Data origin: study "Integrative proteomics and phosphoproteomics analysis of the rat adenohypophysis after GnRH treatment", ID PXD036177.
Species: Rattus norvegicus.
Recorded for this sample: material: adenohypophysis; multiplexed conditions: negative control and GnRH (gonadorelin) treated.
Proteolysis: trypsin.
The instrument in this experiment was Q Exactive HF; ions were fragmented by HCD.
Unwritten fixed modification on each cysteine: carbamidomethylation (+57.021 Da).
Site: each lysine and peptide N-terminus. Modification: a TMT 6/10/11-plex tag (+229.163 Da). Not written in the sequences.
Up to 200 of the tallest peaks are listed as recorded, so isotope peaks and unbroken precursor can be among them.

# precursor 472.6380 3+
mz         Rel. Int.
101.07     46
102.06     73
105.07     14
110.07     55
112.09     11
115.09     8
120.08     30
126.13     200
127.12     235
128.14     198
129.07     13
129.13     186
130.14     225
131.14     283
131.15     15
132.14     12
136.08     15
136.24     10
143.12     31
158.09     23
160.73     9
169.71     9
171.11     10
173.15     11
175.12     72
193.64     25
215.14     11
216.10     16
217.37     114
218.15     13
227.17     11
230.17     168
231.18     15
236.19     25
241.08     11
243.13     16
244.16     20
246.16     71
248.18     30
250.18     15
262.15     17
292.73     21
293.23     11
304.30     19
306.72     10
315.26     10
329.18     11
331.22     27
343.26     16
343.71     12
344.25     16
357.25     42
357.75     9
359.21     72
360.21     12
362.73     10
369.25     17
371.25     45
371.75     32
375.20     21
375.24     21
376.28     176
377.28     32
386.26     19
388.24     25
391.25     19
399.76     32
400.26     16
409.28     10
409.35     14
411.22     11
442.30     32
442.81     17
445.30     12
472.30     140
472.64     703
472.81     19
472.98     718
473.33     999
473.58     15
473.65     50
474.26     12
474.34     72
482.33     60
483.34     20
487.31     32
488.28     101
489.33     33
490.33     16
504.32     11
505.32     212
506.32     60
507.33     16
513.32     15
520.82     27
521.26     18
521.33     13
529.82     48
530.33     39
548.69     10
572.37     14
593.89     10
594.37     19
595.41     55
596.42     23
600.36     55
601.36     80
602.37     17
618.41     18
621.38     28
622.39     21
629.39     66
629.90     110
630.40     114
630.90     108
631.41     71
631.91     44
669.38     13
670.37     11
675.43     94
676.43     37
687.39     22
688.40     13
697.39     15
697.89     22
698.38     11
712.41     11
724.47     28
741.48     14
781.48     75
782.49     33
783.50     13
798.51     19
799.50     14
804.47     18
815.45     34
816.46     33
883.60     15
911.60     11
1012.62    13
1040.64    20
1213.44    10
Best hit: RLLEGIEK
Estimated confidence: confident
Precursor mass error: +0.6 ppm; Backbone bonds with an ion: 7 of 7; Precursor neutral mass: 1414.892 Da
Labelled peaks:
mz,ion
376.28,y1 +K
505.32,y2 +E
618.41,y3 +I
675.43,y4 +G
804.47,y5 +E
386.26,b1 +R
193.64,b1^2
250.18,b2^2 +L
306.72,b3^2 +L
741.48,b4 +E
371.25,b4^2
798.51,b5 +G
399.76,b5^2
911.60,b6 +I
1040.64,b7 +E
520.82,b7^2
487.31,y2-H2O
488.28,y2-NH3
244.16,y2-H2O^2
1012.62,y7-H2O
482.33,b2-NH3
595.41,b3-NH3
724.47,b4-NH3
362.73,b4-NH3^2
781.48,b5-NH3
391.25,b5-NH3^2
883.60,a6
472.64,precursor^3
102.06,immonium E
112.09,immonium R-NH3
230.17,intact tag
126.13,reporter ion
127.12,reporter ion
128.14,reporter ion
129.13,reporter ion
130.14,reporter ion
131.14,reporter ion
131.15,reporter ion
132.14,reporter ion 13C
231.18,intact tag 13C
371.75,b4^2 13C
377.28,y1 13C
400.26,b5^2 13C
472.98,precursor^3 13C
506.32,y2 13C
507.33,y2 13C2
782.49,b5-NH3 13C